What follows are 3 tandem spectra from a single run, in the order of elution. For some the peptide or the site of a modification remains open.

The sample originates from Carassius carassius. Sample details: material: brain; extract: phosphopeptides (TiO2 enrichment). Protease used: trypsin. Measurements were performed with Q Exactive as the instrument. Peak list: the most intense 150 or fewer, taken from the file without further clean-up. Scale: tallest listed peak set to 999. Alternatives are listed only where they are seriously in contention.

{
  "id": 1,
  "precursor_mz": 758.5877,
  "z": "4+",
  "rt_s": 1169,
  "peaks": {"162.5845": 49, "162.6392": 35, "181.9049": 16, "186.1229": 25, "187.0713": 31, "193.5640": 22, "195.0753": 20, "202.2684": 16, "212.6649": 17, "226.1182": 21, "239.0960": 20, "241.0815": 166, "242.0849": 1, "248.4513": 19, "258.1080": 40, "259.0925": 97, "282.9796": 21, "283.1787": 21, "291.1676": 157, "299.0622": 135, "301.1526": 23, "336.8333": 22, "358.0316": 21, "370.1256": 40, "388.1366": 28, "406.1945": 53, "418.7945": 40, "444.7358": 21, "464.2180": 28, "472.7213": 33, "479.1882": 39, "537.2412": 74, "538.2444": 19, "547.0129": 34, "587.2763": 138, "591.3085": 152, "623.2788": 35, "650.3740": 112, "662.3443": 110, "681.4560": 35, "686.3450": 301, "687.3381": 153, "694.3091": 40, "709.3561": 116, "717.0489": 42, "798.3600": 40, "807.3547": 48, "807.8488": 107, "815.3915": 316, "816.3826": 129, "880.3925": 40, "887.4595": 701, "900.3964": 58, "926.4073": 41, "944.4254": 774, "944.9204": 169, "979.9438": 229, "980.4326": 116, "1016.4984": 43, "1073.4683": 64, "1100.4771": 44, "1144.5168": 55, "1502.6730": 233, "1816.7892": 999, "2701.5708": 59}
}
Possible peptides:
* KAADSGGVEEEAAGEQEQNDEPQAGKDSGK (prob. 0.99)
Ions assigned: 186.1229 -> y2-H2O, 187.0713 -> internal AD, 226.1182 -> internal PQ, 241.0815 -> internal EE-H2O, 242.0849 -> internal EE-H2O 13C, 258.1080 -> internal EQ, 259.0925 -> internal EE, 291.1676 -> y3, 301.1526 -> internal GKD, 370.1256 -> internal EEE-H2O, 388.1366 -> internal EEE, 406.1945 -> y4, 472.7213 -> b10++, 537.2412 -> b11++, 587.2763 -> b7, 591.3085 -> y6, 623.2788 -> y12++, 662.3443 -> y7, 686.3450 -> b8, 798.3600 -> b9-NH3, 807.3547 -> y15-NH3++, 815.3915 -> b9, 880.3925 -> y16++, 887.4595 -> y9, 900.3964 -> y17-NH3++, 926.4073 -> b10-H2O, 944.4254 -> b10, 979.9438 -> y19++, 1016.4984 -> y10, 1073.4683 -> b11, 1100.4771 -> y21-NH3++, 1144.5168 -> b12, 1502.6730 -> y14, 1816.7892 -> y17

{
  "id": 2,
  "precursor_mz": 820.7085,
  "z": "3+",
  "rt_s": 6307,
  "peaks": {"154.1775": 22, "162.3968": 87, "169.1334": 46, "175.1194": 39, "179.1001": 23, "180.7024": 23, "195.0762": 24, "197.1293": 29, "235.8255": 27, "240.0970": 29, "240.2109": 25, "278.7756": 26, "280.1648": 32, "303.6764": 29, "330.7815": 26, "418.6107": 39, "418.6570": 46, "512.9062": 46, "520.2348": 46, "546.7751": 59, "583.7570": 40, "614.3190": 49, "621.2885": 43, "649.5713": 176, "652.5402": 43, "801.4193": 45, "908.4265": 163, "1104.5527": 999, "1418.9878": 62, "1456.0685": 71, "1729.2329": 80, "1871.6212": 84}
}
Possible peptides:
* KAQSAAC[Carbamidomethyl]MEVS[Phospho]LPVSSLTEESR (prob. 0.40)
* KAQS[Phospho]AAC[Carbamidomethyl]MEVSLPVSSLTEESR (prob. 0.20)
Localization is not certain.
Ions assigned (top candidate): 169.1334 -> internal PV-CO, 175.1194 -> y1, 197.1293 -> internal PV, 520.2348 -> y4, 621.2885 -> y5, 908.4265 -> y8, 1104.5527 -> y10

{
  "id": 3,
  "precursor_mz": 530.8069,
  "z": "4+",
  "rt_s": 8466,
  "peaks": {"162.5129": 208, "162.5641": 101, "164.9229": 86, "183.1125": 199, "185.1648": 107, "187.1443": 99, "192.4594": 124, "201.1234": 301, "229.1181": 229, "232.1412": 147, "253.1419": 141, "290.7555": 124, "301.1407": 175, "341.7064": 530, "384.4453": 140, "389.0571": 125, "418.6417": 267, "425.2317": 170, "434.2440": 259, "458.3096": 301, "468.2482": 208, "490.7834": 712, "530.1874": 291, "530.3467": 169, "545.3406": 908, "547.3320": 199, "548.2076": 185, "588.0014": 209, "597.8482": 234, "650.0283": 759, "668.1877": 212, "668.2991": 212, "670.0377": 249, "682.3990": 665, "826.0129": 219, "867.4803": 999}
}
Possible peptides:
* IDIEDKIVTLLGQHSIIGR (prob. 0.99)
Ions assigned: 201.1234 -> a2, 229.1181 -> b2, 232.1412 -> y2, 341.7064 -> y6++, 434.2440 -> y8++, 458.3096 -> y4, 490.7834 -> y9++, 545.3406 -> y5, 547.3320 -> y10++, 597.8482 -> y11++, 682.3990 -> y6, 867.4803 -> y8